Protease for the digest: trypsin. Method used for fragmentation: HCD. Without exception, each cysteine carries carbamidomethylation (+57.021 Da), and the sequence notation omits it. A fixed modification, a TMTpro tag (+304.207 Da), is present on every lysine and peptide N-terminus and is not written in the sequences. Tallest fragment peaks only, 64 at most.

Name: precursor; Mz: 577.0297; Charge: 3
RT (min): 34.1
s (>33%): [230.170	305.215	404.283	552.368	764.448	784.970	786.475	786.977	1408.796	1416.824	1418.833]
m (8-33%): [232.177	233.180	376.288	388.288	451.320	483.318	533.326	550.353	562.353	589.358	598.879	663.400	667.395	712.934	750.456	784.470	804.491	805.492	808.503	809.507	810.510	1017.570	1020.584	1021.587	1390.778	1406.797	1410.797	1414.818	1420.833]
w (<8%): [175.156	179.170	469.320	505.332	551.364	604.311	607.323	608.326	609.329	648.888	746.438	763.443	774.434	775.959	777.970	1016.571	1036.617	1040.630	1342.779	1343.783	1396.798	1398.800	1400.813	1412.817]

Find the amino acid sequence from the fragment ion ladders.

Precursor m/z 577.0297, charge 3+, neutral mass 1728.067 Da.

y ladder as read from the C-terminus, with water plus a proton (19.018) as the base:
y1 451.320: +432.302 = K(+304.21)
y2 552.368: +101.048 = T
y3 667.395: +115.027 = D
y4 764.448: +97.053 = P
MH+ - last y ion: 964.63 = a stretch that the mass alone does not identify

Stepping through the b ions from the N-terminus, beginning from a proton (1.007):
b1 404.283: +403.276 = V with the terminal +304.21
b2 533.326: +129.043 = E

From b 533.326, y 764.448 and the neutral mass: 432.31 = K(+304.21)

The peptide VEKPDTK is the match, with a theoretical mass of 1728.060 Da.

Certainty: 0.99
Fragment ions: y1 at 451.320, y2 at 552.368, y3 at 667.395, y4 at 764.448, y5++ at 598.879, y6++ at 663.400, b1 at 404.283, b2 at 533.326, b3++ at 483.318, b5++ at 589.358, y4-H2O at 746.438, a1 at 376.288, a2 at 505.332, internal EKPD at 774.434, cleaved tag at 305.215